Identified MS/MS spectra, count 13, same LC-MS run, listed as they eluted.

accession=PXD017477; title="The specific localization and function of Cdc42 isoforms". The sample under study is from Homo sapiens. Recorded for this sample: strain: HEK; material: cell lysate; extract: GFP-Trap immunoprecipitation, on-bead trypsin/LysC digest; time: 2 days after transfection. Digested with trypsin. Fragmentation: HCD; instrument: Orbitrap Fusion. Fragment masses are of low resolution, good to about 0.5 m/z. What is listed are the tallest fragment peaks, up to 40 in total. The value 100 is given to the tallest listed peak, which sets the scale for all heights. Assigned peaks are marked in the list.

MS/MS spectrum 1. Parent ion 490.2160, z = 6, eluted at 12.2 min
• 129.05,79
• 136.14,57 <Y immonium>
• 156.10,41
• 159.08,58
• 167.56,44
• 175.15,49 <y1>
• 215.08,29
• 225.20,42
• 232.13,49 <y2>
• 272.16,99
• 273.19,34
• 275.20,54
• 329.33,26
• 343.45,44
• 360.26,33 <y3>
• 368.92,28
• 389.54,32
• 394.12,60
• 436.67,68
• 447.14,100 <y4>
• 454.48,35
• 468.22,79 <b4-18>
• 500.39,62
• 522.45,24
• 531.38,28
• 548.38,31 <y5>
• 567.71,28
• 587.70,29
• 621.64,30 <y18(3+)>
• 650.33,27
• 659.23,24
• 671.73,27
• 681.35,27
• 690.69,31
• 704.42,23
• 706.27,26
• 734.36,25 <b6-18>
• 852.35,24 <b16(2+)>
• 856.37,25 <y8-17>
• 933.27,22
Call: QGYHHEHSVDSSGHSGSHHSHTTSQGR (high, 90%)
Calculated monoisotopic mass: 2935.2479 Da
Precursor mass error: +1.5 ppm
Share of listed intensity explained: 30%
Measured neutral mass: 2935.252 Da

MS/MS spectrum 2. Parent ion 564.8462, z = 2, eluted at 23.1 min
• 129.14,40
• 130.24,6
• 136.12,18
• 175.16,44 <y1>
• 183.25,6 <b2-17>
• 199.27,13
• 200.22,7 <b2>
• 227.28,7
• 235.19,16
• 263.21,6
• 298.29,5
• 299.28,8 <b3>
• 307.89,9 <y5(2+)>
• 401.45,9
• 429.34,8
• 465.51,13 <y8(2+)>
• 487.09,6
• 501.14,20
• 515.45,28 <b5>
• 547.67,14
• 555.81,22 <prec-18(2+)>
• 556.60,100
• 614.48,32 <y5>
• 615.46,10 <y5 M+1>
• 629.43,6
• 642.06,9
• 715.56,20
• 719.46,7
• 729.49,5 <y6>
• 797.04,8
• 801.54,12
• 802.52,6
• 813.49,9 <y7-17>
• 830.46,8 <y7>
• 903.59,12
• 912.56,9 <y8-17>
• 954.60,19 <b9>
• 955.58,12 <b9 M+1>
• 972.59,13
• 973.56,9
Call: KAVTDLLGRR (very high, 99%)
Calculated monoisotopic mass: 1127.6775 Da
Precursor mass error: +0.3 ppm
Share of listed intensity explained: 39%
Measured neutral mass: 1127.678 Da

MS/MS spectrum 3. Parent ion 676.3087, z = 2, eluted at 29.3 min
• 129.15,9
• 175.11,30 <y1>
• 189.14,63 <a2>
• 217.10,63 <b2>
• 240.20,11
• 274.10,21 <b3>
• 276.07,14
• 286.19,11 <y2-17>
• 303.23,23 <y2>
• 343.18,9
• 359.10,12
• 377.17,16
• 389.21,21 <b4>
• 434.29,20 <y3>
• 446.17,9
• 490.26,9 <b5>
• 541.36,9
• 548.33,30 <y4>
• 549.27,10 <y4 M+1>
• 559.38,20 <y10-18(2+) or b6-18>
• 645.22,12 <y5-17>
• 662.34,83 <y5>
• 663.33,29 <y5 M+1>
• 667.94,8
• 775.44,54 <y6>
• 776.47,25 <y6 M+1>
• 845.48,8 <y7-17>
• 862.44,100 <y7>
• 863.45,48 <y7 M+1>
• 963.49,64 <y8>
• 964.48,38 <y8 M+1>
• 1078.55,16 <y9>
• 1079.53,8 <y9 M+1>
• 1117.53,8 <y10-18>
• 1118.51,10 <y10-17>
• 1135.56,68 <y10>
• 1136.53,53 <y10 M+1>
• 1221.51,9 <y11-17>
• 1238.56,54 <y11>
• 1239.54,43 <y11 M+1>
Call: LCGDTSLNNMQR (high, 90%)
Measured neutral mass: 1350.603 Da

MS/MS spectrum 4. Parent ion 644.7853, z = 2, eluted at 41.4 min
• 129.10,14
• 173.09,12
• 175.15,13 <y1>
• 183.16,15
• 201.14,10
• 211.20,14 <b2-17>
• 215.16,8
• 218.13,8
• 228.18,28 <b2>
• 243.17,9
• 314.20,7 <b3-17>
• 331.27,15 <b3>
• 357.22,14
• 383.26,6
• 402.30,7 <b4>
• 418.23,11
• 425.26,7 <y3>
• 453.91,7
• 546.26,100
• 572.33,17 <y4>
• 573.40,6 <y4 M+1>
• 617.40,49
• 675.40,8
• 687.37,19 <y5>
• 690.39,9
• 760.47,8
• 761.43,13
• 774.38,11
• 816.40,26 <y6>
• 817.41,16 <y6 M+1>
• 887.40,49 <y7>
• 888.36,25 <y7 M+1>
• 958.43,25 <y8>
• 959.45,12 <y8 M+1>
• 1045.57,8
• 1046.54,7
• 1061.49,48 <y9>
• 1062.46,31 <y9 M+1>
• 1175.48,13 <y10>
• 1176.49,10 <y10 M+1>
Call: LNCAAEDFYSR (high, 90%)
Measured neutral mass: 1287.556 Da

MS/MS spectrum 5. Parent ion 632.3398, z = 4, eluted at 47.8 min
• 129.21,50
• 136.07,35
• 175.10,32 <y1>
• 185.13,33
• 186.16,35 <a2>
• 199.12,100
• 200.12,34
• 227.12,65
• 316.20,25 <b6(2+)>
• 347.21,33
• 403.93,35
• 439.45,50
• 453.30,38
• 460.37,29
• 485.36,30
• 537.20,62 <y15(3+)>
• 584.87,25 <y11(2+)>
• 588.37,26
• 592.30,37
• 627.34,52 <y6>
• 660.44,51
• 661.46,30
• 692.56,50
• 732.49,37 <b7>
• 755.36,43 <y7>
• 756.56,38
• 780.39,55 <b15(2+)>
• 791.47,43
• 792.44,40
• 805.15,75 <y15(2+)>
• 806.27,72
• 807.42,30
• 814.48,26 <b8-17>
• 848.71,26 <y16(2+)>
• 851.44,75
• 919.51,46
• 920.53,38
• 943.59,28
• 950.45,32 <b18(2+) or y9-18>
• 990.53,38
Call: NVKEGCTVSPETISLNVKGPGLQR (high, 90%)
Measured neutral mass: 2525.330 Da

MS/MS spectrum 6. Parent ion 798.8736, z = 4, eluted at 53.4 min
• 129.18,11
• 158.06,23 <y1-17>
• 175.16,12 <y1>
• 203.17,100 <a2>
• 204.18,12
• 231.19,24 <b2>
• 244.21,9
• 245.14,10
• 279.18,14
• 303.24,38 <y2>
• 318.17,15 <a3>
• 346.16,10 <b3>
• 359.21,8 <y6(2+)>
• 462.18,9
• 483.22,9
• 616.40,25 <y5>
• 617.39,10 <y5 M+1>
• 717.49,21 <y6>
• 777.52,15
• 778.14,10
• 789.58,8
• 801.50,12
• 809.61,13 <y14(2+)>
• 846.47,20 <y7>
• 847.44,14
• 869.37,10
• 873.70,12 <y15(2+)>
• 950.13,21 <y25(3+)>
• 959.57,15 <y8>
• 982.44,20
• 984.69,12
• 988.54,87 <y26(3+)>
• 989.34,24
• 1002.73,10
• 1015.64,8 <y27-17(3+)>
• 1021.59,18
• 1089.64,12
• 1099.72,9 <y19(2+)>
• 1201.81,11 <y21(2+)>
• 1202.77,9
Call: MVDENCVGFDHTVKPVSDMELETPTDKR (high, 90%)
Measured neutral mass: 3191.465 Da

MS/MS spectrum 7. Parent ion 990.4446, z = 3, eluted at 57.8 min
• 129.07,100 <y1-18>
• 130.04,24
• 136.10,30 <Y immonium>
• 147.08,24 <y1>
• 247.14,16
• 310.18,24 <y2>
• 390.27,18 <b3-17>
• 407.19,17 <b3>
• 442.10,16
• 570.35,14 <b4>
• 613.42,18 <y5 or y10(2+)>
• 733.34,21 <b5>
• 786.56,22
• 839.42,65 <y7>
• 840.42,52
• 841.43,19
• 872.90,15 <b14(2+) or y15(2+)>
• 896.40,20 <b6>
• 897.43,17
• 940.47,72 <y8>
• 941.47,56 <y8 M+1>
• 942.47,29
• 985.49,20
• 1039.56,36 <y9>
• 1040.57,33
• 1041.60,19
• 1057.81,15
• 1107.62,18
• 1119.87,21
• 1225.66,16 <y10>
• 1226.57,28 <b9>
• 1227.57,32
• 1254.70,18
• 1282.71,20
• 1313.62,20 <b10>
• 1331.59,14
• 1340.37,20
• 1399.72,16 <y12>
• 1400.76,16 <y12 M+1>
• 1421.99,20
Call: KYDYYYNTDSKESSWVTPESCLYK (high, 90%)
Measured neutral mass: 2968.312 Da

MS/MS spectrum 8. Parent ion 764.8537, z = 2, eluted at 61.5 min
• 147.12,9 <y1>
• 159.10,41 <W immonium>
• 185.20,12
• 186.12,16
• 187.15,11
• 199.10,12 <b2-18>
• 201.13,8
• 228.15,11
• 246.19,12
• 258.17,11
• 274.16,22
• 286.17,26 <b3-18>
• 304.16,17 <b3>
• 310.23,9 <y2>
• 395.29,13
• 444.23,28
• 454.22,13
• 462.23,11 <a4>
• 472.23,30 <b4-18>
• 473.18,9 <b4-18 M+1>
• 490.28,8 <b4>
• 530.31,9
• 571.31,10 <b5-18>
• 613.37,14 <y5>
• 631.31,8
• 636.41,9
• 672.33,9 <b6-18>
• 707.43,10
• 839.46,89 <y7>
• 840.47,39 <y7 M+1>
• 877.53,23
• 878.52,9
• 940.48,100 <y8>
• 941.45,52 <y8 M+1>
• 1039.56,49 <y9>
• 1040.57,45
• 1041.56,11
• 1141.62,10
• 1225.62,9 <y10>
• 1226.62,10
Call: ESSWVTPESCLYK (high, 90%)
Measured neutral mass: 1527.693 Da

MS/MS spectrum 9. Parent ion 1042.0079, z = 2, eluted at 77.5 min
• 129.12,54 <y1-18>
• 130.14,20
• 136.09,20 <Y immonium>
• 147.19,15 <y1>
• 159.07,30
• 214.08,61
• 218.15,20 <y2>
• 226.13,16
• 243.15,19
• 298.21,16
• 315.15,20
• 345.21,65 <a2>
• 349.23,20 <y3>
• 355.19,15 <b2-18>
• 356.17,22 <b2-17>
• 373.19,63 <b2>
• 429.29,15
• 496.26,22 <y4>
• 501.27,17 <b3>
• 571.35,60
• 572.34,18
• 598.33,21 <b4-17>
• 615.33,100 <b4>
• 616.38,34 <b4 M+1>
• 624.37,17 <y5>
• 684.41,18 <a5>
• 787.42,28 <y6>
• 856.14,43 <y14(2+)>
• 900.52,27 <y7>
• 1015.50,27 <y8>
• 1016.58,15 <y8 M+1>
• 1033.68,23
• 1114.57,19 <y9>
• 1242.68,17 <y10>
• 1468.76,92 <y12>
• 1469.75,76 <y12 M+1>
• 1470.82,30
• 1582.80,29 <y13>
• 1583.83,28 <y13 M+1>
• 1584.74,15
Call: WWKNPEQVDLYQFMAK (very high, 99%)
Calculated monoisotopic mass: 2082.0033 Da
Precursor mass error: -1.0 ppm
Share of listed intensity explained: 73%
Measured neutral mass: 2082.001 Da

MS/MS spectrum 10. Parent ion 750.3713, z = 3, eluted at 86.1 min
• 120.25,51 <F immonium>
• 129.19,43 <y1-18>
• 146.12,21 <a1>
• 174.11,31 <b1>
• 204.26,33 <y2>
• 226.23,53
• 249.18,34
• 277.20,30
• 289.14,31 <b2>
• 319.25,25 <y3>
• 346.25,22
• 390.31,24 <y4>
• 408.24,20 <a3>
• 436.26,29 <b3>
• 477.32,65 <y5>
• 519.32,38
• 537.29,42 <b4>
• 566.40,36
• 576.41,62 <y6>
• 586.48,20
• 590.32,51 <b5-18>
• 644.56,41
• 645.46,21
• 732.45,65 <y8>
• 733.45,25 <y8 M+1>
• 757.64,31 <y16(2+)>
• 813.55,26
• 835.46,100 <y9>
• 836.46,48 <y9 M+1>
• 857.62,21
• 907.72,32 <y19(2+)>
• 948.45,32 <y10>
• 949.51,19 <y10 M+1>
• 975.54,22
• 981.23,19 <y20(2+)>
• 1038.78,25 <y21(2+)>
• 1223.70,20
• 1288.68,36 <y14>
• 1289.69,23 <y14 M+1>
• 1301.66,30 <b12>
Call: [+42.0106]-MDFTAQPKPATALCGVVSADGK (high, 90%)
Measured neutral mass: 2248.092 Da

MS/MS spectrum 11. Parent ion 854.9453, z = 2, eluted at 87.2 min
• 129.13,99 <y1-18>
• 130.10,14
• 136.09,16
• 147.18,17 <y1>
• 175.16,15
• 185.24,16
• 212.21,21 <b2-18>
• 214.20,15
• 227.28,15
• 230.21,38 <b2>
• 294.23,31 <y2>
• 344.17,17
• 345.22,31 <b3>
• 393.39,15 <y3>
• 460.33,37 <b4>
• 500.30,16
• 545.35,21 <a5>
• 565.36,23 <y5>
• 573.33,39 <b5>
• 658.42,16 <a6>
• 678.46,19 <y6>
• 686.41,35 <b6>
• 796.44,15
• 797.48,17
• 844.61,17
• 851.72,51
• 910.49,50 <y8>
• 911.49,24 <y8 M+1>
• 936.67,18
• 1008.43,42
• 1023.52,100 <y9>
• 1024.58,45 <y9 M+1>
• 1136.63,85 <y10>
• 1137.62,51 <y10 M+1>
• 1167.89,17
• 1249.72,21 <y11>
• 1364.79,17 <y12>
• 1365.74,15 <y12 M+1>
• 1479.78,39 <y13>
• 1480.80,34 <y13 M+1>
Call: TKDDIIICEIGDVFK (high, 90%)
Measured neutral mass: 1707.876 Da

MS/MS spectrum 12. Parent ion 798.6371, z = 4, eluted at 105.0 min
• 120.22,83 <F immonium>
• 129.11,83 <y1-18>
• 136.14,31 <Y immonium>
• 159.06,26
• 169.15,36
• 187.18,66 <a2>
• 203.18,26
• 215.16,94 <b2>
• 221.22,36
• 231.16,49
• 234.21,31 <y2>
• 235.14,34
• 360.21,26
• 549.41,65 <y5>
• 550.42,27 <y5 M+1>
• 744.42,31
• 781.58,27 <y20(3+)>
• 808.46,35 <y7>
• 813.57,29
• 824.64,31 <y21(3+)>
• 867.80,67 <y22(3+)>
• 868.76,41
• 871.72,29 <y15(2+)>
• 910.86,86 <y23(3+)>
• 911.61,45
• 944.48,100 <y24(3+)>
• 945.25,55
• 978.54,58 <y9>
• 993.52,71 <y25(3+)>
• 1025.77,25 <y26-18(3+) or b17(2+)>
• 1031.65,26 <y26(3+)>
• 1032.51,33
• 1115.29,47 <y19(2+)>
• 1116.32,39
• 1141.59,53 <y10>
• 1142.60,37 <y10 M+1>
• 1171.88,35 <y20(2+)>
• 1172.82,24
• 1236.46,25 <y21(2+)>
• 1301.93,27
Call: VDFTEEEINNMKTELEKYGIQMPAFSK (very high, 99%)
Calculated monoisotopic mass: 3190.5203 Da
Precursor mass error: -0.3 ppm
Share of listed intensity explained: 69%
Measured neutral mass: 3190.519 Da

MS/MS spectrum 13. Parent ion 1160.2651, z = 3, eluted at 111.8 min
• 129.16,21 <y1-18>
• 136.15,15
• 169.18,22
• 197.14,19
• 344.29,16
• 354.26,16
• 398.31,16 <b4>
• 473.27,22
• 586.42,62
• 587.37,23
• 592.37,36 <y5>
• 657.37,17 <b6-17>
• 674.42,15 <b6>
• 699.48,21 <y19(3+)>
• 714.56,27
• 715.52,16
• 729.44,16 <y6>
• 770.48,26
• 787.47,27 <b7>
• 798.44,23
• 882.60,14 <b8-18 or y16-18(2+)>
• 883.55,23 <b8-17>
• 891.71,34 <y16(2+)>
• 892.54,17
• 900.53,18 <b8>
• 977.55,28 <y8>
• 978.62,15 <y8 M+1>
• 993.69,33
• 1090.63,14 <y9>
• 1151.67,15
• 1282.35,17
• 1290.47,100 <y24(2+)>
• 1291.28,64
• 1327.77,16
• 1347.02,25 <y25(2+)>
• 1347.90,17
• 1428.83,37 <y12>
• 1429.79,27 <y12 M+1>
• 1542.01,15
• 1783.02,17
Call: NSPVFELLPCGIIQGEPGAQPQLITFHPSFNK (high, 90%)
Measured neutral mass: 3477.773 Da